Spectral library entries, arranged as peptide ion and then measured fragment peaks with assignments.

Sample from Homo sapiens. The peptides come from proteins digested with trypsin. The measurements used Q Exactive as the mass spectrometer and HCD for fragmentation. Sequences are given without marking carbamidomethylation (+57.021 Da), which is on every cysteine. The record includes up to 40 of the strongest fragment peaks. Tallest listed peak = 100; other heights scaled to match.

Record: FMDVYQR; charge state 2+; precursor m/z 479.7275
mass=680.337; ab=100; ann=y5
mass=203.118; ab=77
mass=251.122; ab=52; ann=a2
mass=565.311; ab=30; ann=y4
mass=811.376; ab=26; ann=y6
mass=466.243; ab=19; ann=y3
mass=175.119; ab=13; ann=y1
mass=232.929; ab=12
mass=394.142; ab=11; ann=b3
mass=136.076; ab=7; ann=Y immonium
mass=279.116; ab=7; ann=b2
mass=147.112; ab=6
mass=130.086; ab=6
mass=158.096; ab=6
mass=286.151; ab=3; ann=y2-NH3
mass=235.119; ab=3
mass=250.938; ab=3
mass=251.097; ab=3
mass=449.215; ab=3; ann=y3-NH3
mass=203.099; ab=2
mass=214.917; ab=2
mass=204.934; ab=2
mass=303.179; ab=2; ann=y2
mass=793.378; ab=2; ann=y6-H2O
mass=292.130; ab=2; ann=int YQ
mass=232.110; ab=2
mass=680.216; ab=2
mass=187.107; ab=2
mass=537.322; ab=2
mass=351.394; ab=2
mass=586.236; ab=1
mass=308.911; ab=1
mass=154.382; ab=1
mass=205.659; ab=1
Assignment confidence: almost certain

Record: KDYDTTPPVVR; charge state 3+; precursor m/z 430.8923
mass=470.306; ab=100; ann=y4
mass=567.359; ab=73; ann=y5
mass=284.183; ab=53; ann=y5²⁺
mass=413.074; ab=20
mass=175.118; ab=20; ann=y1
mass=187.143; ab=19
mass=605.254; ab=15; ann=b5-H2O
mass=235.656; ab=14; ann=y4²⁺
mass=136.075; ab=12; ann=Y immonium
mass=646.392; ab=11
mass=215.138; ab=10
mass=522.217; ab=10; ann=b4
mass=718.395; ab=10
mass=197.127; ab=10; ann=int PV
mass=706.300; ab=8; ann=b6-H2O
mass=373.255; ab=8; ann=y3
mass=623.263; ab=8; ann=b5
mass=724.310; ab=7; ann=b6
mass=244.128; ab=7; ann=b2
mass=407.188; ab=7; ann=b3
mass=147.112; ab=6
mass=453.280; ab=6; ann=y4-NH3
mass=173.128; ab=6
mass=645.389; ab=6
mass=605.325; ab=6
mass=680.281; ab=5
mass=167.117; ab=5
mass=274.185; ab=5; ann=y2
mass=327.165; ab=5
mass=361.025; ab=5
mass=251.101; ab=5; ann=int DY-CO
mass=391.179; ab=4
mass=257.159; ab=4; ann=y2-NH3
mass=688.285; ab=4
mass=279.095; ab=4; ann=int DY
mass=476.210; ab=4
mass=345.178; ab=4
mass=169.132; ab=4; ann=int PV-CO
mass=130.085; ab=4
mass=143.081; ab=4
Assignment confidence: almost certain

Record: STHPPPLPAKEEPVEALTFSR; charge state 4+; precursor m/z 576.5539
mass=510.264; ab=100; ann=y4
mass=409.216; ab=42; ann=y3
mass=694.384; ab=39; ann=y6
mass=623.348; ab=38; ann=y5
mass=642.831; ab=35; ann=b12²⁺
mass=823.426; ab=30; ann=y7
mass=805.413; ab=29; ann=b15²⁺
mass=326.142; ab=28; ann=b3
mass=730.384; ab=28; ann=b7
mass=309.155; ab=19; ann=b6²⁺
mass=740.889; ab=18; ann=b14²⁺
mass=520.248; ab=17; ann=b5
mass=351.698; ab=17
mass=405.247; ab=16; ann=int PPPL
mass=840.927; ab=14; ann=b16²⁺
mass=691.356; ab=14; ann=b13²⁺
mass=262.149; ab=14; ann=y2
mass=555.274; ab=12; ann=int PAKEE
mass=880.436; ab=12
mass=246.630; ab=11; ann=y4-H2O²⁺
mass=175.118; ab=11; ann=y1
mass=308.133; ab=10; ann=b3-H2O
mass=787.411; ab=10; ann=y14²⁺
mass=1284.667; ab=10
mass=295.156; ab=10
mass=676.373; ab=9; ann=y6-H2O
mass=169.132; ab=9; ann=int PV-CO
mass=652.327; ab=9; ann=int PAKEEP
mass=264.108; ab=8
mass=1155.630; ab=7
mass=898.475; ab=7; ann=b9
mass=959.510; ab=7
mass=157.133; ab=7
mass=1355.700; ab=7
mass=678.360; ab=7
mass=260.628; ab=6; ann=b5²⁺
mass=751.390; ab=6
mass=197.127; ab=6; ann=int PV
mass=605.336; ab=6; ann=y5-H2O
mass=290.123; ab=6
Assignment confidence: almost certain